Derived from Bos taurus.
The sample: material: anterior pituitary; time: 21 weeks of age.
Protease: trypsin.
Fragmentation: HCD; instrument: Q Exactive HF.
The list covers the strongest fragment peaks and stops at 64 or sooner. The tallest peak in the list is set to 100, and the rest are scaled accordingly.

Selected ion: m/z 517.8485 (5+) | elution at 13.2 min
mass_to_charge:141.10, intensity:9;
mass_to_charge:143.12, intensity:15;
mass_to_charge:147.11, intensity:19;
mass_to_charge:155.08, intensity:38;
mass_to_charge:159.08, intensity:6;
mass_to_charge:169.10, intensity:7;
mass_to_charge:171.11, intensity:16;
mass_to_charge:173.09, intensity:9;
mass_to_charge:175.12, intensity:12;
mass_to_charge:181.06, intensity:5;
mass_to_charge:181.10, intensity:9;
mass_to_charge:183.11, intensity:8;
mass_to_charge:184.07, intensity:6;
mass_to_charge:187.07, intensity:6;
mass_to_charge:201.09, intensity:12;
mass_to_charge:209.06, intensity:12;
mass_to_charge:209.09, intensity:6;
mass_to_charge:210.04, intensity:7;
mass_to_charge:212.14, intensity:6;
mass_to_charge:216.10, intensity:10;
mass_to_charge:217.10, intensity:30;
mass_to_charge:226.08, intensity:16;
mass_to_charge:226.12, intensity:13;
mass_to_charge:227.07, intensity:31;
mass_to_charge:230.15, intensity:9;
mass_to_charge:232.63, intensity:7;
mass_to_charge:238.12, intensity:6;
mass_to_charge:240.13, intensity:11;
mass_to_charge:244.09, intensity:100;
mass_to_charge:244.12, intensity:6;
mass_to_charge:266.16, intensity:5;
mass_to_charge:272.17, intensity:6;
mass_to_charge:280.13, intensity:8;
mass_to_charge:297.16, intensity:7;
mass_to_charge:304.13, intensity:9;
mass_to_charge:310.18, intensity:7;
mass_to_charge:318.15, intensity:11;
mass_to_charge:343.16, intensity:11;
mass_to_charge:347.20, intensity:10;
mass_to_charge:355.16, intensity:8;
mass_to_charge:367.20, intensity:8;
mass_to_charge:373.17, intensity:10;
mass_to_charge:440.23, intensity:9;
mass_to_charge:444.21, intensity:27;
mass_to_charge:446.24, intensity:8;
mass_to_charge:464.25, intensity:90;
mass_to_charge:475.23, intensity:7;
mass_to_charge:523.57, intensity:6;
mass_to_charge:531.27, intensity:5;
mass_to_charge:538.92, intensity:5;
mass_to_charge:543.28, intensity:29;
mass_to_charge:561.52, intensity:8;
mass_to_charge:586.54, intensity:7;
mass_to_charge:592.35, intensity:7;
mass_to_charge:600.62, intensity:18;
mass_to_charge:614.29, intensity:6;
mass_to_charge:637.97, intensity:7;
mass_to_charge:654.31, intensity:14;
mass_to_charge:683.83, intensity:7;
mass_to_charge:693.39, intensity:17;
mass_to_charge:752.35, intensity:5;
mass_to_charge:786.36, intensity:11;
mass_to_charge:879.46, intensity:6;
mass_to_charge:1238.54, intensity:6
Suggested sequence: DQVAEKDPAQHKDDEGETKPGYK - 0.99
Modified residues: none; Calculated mass: 2584.2041 Da; Precursor mass error: +0.8 ppm; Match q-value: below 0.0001; From protein: Shootin-1 (SHTN1, A0A3Q1MCX8); Location: 595-617; Protein's organism: Bos taurus
Peak identities: 244.09 (b2); 464.25 (y4); 155.08 (PG internal); 227.07 (b2-NH3); 444.21 (AEKD internal); 147.11 (y1); 600.62 (y16 3+); 693.39 (y6); 226.08 (b2-H2O); 171.11 (VA internal); 143.12 (VA-CO internal); 654.31 (b6-NH3); 201.09 (AE internal); 786.36 (b7); 343.16 (b3); 318.15 (PGY internal); 347.20 (y6 2+); 216.10 (a2); 373.17 (EKD internal); 141.10 (PA-CO internal); 440.23 (y8 2+); 173.09 (AE-CO internal); 230.15 (TK internal); 367.20 (y3); 355.16 (EKD-H2O internal); 446.24 (y4-H2O); 592.35 (y5); 297.16 (PAQ internal); 310.18 (y2); 232.63 (y4 2+); 169.10 (PA internal); 683.83 (y12 2+); 187.07 (EG internal); 879.46 (y8); 159.08 (EG-CO internal); 212.14 (TK-H2O internal); 1238.54 (y11); 266.16 (HK internal); 752.35 (y13 2+)